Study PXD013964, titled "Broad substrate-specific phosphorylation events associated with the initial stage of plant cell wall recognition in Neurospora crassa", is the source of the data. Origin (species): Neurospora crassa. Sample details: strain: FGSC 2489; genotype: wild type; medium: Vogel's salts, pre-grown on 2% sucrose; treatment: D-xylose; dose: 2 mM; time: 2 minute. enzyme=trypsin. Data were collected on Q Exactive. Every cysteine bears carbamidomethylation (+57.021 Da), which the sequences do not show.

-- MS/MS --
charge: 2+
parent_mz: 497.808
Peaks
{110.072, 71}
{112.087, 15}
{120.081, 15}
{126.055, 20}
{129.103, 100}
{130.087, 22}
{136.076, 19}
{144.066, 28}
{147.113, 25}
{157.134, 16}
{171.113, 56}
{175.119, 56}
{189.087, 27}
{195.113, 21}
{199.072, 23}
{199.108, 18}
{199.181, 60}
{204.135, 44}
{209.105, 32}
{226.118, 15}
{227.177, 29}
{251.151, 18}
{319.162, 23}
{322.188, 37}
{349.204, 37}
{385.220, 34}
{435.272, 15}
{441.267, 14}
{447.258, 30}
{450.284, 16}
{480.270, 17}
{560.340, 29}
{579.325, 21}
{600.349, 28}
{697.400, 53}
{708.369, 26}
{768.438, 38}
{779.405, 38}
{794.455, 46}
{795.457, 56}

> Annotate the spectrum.
110.072 [immonium H]; 129.103 [y1-H2O]; 130.087 [y1-NH3]; 147.113 [y1]; 199.181 [a2]; 204.135 [y2]; 227.177 [b2]; 319.162 [y3]; 322.188 [internal LAH]; 349.204 [y6²⁺]; 435.272 [b4]; 441.267 [y8²⁺]; 447.258 [y4]; 450.284 [internal AHLK]; 560.340 [y5]; 697.400 [y6]; 768.438 [y7]

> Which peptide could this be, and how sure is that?
ILAHLKDGK, 99%

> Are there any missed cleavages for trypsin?
Count: 1. Location: after K6.

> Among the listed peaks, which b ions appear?
b2 and b4.

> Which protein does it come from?
Obg-like ATPase 1 (NCU02044, Q7SF34), residues 192 to 200.

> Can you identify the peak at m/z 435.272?
The ion at m/z 435.272 is b4, corresponding to the first 4 residues (ILAH), charge 1+.